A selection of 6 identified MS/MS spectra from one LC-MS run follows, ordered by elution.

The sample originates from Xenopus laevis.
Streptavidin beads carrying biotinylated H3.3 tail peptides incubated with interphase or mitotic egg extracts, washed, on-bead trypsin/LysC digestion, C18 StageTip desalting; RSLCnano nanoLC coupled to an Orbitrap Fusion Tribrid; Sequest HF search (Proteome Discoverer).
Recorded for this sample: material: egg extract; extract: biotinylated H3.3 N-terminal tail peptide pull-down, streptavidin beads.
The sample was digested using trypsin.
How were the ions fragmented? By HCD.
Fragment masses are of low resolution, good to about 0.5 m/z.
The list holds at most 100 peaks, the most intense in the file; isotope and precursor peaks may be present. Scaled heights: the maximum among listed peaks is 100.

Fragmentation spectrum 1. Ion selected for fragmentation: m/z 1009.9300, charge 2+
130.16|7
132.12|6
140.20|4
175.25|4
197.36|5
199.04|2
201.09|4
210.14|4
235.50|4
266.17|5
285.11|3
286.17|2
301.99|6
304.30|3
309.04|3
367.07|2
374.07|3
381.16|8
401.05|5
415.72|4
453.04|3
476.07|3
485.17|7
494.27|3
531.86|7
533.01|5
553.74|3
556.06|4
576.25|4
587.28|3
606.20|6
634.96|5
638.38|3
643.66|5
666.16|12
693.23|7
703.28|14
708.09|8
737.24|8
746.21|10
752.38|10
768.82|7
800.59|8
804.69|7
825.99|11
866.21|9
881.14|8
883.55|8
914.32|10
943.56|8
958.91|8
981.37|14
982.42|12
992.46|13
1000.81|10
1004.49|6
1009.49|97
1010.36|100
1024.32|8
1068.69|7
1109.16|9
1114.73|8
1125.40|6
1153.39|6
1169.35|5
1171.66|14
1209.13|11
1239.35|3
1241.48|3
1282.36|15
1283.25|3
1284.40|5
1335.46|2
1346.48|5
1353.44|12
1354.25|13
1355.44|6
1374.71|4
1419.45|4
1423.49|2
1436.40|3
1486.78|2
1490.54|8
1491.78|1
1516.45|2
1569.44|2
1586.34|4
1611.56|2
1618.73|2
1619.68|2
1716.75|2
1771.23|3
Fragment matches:
ion	m/z
y10	1282.36
b6	666.16
y11	1353.44
y12++	746.21
precursor-H2O++	1000.81
b8	866.21
y8	1024.32
y12	1490.54
b7	737.24
y9	1153.39
b4	401.05
y10 isotope	1283.25
y13	1618.73
y11-H2O	1335.46
y13 isotope	1619.68
b14-NH3	1569.44
ID: LASEQHAEEEEDFAEER
Confidence: near certain
Elemental formula: C83H123N23O36
Measured neutral mass: 2017.845 Da

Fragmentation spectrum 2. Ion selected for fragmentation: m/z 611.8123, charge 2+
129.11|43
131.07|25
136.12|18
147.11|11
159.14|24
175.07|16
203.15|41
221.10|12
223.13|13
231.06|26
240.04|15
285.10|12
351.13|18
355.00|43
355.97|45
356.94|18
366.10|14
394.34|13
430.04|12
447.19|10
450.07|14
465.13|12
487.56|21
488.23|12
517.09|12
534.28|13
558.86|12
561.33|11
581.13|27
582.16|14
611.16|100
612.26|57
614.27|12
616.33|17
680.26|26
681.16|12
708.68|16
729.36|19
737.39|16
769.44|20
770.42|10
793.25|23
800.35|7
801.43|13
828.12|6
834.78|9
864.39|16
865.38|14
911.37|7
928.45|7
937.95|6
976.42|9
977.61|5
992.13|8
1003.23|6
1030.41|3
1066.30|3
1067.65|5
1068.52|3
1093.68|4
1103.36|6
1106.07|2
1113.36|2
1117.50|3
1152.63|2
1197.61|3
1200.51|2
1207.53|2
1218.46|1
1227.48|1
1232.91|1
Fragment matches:
ion	m/z
y1-H2O	129.11
a2	203.15
y5	581.13
b2	231.06
y6	680.26
y7	793.25
y3	351.13
y8	864.39
y4	450.07
y5 isotope	582.16
y6 isotope	681.16
b4	430.04
a6	614.27
y1	147.11
y10++	561.33
ID: TEQALVMVM[+15.9949]GK
Confidence: near certain
Elemental formula: C51H91N13O17S2
Measured neutral mass: 1221.610 Da

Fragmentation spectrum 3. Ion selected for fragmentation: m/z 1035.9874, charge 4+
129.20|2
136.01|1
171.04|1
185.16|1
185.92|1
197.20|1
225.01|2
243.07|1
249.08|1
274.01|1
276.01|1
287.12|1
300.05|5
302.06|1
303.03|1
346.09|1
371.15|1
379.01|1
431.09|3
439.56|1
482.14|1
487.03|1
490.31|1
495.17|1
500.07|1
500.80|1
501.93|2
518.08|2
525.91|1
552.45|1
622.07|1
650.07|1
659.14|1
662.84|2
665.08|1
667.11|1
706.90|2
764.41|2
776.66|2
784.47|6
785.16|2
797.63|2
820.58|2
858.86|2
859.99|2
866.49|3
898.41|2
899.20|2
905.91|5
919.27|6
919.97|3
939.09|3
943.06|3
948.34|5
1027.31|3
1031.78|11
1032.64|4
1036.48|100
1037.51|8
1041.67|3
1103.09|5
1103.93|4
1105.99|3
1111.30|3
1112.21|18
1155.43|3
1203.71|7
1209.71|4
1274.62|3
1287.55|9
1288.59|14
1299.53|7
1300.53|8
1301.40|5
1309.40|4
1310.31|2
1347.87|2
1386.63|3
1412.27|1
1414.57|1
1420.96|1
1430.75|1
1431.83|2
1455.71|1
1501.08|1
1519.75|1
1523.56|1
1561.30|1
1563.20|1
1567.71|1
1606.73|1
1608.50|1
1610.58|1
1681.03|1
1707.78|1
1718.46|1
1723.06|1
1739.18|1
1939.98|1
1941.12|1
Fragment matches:
ion	m/z
precursor-H2O++++	1031.78
y26++	1287.55
y38+++ or b26-H2O++	1300.53
y12	1299.53
y24++	1203.71
b14++	784.47
b27+++	919.27
b28+++	948.34
b3	300.05
y22++	1103.09
b26++	1309.40
b4	431.09
y13	1386.63
y26+++	858.86
b5	518.08
b2-H2O	225.01
b5-H2O	500.07
b13	1430.75
y29++	1455.71
b2	243.07
b14	1567.71
y31++	1561.30
y14	1523.56
Imm-Y	136.01
ID: [+42.0106]-SLGMSYKPNPNAQHPASNPGLQAGSAHSPSTSMASTAQYR
Confidence: very likely
Elemental formula: C174H270N54O60S2
Measured neutral mass: 4139.920 Da

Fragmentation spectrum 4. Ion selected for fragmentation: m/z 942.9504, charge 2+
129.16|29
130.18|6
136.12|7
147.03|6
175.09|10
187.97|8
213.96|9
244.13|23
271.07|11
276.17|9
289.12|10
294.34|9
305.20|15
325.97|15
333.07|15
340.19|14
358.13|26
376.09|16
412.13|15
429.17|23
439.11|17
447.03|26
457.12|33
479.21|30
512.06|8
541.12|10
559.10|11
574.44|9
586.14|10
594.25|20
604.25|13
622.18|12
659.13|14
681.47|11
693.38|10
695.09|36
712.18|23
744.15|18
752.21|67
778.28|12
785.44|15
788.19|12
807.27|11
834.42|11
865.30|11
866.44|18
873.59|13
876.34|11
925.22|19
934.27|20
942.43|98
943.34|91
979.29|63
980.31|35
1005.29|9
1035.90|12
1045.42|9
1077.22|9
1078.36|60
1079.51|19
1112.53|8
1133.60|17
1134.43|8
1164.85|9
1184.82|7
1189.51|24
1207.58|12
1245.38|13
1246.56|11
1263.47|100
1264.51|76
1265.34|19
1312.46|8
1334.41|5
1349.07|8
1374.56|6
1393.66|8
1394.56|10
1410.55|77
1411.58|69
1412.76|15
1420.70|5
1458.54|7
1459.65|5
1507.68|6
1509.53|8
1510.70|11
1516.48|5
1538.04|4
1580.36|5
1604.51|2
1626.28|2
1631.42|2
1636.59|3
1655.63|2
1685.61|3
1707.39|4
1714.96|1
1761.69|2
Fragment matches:
ion	m/z
y13	1263.47
y14	1410.55
y13 isotope	1264.51
y14 isotope	1411.58
y8	752.21
y10	979.29
y11	1078.36
y7	695.09
y10 isotope	980.31
b6-H2O	457.12
y5	479.21
b5-H2O	358.13
a6	447.03
y12-NH3	1189.51
y6 or a7	594.25
y11 isotope	1079.51
b12	1133.60
b5	376.09
y3	305.20
b7-H2O or y12++	604.25
y13-H2O	1245.38
b7	622.18
b4-H2O	271.07
y13-H2O isotope	1246.56
y9	865.30
b9	807.27
b4	289.12
b3-H2O	213.96
y15	1509.53
y14-NH3	1393.66
b12 isotope	1134.43
y1	147.03
b17	1580.36
y17-NH3	1636.59
ID: SGSGSVFGQVNLGTDSSGTK
Confidence: near certain
Elemental formula: C77H125N23O32
Measured neutral mass: 1883.886 Da

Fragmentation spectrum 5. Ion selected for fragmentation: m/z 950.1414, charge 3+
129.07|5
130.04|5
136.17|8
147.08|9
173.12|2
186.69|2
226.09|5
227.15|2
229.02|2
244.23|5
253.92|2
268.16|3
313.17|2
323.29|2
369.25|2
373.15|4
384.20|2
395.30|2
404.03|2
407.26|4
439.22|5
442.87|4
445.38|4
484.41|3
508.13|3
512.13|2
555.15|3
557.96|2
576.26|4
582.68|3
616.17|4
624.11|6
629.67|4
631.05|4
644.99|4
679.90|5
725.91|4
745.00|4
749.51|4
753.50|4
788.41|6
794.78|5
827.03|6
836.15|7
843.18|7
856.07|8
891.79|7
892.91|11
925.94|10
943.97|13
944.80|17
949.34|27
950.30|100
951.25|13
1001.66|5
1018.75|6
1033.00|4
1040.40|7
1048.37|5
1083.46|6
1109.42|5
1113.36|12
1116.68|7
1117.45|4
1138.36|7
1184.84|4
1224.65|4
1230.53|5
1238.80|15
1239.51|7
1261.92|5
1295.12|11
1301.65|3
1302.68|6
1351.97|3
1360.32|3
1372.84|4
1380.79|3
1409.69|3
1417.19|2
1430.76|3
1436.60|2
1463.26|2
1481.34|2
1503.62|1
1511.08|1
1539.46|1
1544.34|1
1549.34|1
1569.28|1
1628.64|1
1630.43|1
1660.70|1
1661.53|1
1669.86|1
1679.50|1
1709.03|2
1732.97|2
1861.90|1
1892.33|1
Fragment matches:
ion	m/z
y22++ or b23++	1238.80
precursor-H2O+++	943.97
y20++	1113.36
y24+++	892.91
b24++	1295.12
y1	147.08
y15++	856.07
b11	1138.36
b21++	1116.68
b6	624.11
b3-H2O	226.09
y1-H2O	129.07
y10	1230.53
y19++	1048.37
b13-H2O++	644.99
y11	1301.65
b25++	1351.97
b10++	512.13
b2	173.12
ID: ATAENHEQAADPAIQALESRQEDILK
Confidence: near certain
Elemental formula: C119H194N36O45
Measured neutral mass: 2847.402 Da

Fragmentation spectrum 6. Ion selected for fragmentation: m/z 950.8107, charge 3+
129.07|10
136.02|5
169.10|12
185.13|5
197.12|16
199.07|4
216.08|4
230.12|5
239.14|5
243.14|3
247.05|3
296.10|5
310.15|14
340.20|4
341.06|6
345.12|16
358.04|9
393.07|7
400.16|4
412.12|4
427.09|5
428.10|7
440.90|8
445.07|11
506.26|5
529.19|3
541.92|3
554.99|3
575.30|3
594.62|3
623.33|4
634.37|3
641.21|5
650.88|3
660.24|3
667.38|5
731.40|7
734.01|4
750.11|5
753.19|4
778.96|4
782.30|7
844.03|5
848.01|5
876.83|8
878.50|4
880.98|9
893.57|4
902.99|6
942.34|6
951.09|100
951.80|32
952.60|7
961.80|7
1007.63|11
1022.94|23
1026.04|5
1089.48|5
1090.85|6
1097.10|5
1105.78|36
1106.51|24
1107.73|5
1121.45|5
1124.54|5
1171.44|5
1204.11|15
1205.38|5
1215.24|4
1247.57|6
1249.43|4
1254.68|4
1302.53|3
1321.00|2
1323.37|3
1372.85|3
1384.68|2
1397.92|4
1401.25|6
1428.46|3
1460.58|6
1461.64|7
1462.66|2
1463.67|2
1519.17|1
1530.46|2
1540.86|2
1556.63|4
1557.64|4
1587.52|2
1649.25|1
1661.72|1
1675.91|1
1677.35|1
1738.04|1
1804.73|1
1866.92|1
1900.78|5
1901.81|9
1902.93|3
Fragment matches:
ion	m/z
y19++	1105.78
y3	345.12
y21++	1204.11
b4	445.07
y17++	1007.63
y1-H2O	129.07
b3	358.04
b4-NH3	428.10
b3-NH3	341.06
y12	1460.58
b4-H2O	427.09
b6	641.21
y16	1900.78
b3-H2O	340.20
y15-H2O++	893.57
y5	623.33
y16+++	634.37
y9++	575.30
ID: DNQSPVPVIPPMDPVDRQIEFMPTK
Confidence: near certain
Elemental formula: C126H200N32O39S2
Measured neutral mass: 2849.410 Da